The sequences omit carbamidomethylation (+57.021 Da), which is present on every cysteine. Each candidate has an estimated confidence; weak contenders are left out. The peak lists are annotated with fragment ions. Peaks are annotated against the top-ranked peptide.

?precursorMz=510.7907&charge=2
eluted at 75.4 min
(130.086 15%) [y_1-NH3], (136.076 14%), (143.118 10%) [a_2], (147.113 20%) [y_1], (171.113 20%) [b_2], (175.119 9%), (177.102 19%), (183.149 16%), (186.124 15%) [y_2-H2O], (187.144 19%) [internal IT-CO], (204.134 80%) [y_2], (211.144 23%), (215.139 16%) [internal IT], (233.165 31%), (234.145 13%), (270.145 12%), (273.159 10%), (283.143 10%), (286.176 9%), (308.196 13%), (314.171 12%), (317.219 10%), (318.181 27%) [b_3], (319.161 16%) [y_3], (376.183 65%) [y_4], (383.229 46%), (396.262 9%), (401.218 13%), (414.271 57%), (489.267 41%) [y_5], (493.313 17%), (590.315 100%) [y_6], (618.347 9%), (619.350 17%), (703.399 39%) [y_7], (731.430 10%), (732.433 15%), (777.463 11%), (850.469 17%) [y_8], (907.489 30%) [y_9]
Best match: LGFITIGDGK
P(correct): 99%
Elemental formula: C47H77N11O14 | Monoisotopic mass: 1019.5651 Da | Precursor error: +1.7 ppm | Intensity explained: 57% | Backbone bonds with an ion: 9 of 9 | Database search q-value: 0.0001 | Taxon: Cajanus cajan | Observed mass: 1019.567 Da | Order taken from the database: none

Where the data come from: The biological material was derived from Cajanus cajan. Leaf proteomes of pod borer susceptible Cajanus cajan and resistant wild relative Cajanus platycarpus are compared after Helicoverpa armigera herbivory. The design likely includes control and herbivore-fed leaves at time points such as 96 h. Experimental condition: material: leaf. Digestion of the proteins employed trypsin. Instrument: Q Exactive HF.